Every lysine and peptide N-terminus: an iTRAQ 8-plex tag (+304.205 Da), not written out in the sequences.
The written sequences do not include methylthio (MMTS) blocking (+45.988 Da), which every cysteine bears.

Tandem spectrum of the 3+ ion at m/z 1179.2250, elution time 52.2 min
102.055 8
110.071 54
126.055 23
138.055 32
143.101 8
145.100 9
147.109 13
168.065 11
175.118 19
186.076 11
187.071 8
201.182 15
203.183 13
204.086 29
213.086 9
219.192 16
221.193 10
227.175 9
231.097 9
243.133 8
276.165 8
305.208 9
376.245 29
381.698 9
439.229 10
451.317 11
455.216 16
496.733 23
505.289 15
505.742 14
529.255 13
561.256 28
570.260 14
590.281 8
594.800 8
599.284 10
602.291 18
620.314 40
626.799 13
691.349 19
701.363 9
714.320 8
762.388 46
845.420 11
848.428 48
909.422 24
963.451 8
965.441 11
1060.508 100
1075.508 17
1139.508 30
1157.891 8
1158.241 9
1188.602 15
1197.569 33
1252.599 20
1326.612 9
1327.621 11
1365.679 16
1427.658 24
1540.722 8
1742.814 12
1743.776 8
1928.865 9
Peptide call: AEDAAM(+15.99)TELLLEGESDITEHPDFVYYTR
ID confidence: confident, 99%
PTMs: oxidation on M6 | Molecular formula: C148[13C]7H235N36[15N]O55S | Explained intensity: 64% | Cleavages seen: 23 of 27 | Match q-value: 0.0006 | Precursor neutral mass: 3534.653 Da | Order not fixed by the main ion series: T7-E8, L11-E12, G13-E14, S15-D16
Peak assignments: 1060.508 y8, 110.071 immonium H, 848.428 y6, 762.388 b5, 620.314 b3, 1197.569 y9, 1139.508 b8, 376.245 b1, 1427.658 y11, 909.422 b6, 1252.599 b9, 691.349 b4, 175.118 y1, 602.291 y4, 1365.679 b10, 505.289 b2, 1188.602 b9-CH4SO, 1742.814 y14, 1327.621 y10 13C, 439.229 y3, 599.284 y9++, 213.086 int(PD), 231.097 int(TE), 701.363 y5, 1928.865 y16, 1326.612 y10, 227.175 int(LL), 243.133 int(EL), 1157.891 prec-CH4SO+++, 963.451 y7, 276.165 y2, 590.281 y9-H2O++, 1540.722 y12, 714.320 y11++, 187.071 int(DA), 102.055 immonium E

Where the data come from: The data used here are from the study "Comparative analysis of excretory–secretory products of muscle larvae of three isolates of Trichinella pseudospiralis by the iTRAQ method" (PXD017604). Sample origin: Trichinella pseudospiralis. Excretory-secretory products of muscle larvae from three geographic isolates of Trichinella pseudospiralis (Russia, USA, Australia) were compared by iTRAQ-based quantitative proteomics. Each isolate was labelled with two iTRAQ channels, and all six were pooled, so every run holds all isolates. Experimental condition: material: excretory-secretory products of muscle larvae; time: muscle larva stage; isolates mixed: USA, Australia, Russia (2 channels each). Enzyme used for proteolysis: trypsin. Acquisition instrument: Q Exactive.